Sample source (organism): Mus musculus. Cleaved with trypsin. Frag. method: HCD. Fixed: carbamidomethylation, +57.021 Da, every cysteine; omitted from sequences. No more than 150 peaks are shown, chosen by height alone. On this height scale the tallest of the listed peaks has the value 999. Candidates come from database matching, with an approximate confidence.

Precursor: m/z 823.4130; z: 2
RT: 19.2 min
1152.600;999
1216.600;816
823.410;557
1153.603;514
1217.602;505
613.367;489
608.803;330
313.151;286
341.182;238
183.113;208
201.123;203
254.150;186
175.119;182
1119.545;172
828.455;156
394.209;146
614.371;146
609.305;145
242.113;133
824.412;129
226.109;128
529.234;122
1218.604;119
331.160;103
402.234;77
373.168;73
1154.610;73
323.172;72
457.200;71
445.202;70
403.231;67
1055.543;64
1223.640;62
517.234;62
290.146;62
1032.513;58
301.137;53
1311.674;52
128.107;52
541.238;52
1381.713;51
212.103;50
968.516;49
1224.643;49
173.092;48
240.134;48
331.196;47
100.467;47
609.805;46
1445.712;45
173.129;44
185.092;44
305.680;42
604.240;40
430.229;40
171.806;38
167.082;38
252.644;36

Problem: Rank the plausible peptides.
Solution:
* VTASAPSGM(+15.99)SQPLLDR, secure

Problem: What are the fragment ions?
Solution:
167.08,int PS-H2O
173.09,int TA
173.13,a2
175.12,y1
183.11,b2-H2O
185.09,int PS
201.12,b2
242.11,int PSG
254.15,b3-H2O
290.15,y2
313.15,int SQP
331.16,int TASA
341.18,b4-H2O
402.23,a5
403.23,y3
430.23,b5
604.24,int PSGM(+15.99)SQ
608.80,y11++
609.31,y11++ M+1
609.81,y11++ M+2
613.37,y5
614.37,y5 M+1
823.41,precursor++
828.46,y7
968.52,y9-CH4SO
1032.51,y9
1055.54,y10-CH4SO
1119.55,y10
1152.60,y11-CH4SO
1153.60,y11-CH4SO M+1
1154.61,y11-CH4SO M+2
1216.60,y11
1217.60,y11 M+1
1218.60,y11 M+2
1223.64,y12-CH4SO
1224.64,y12-CH4SO M+1
1381.71,y14-CH4SO
1445.71,y14

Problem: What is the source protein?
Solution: Ephrin type-B receptor 3 (Ephb3, P54754), residues 899 to 914.

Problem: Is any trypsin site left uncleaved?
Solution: No missed sites.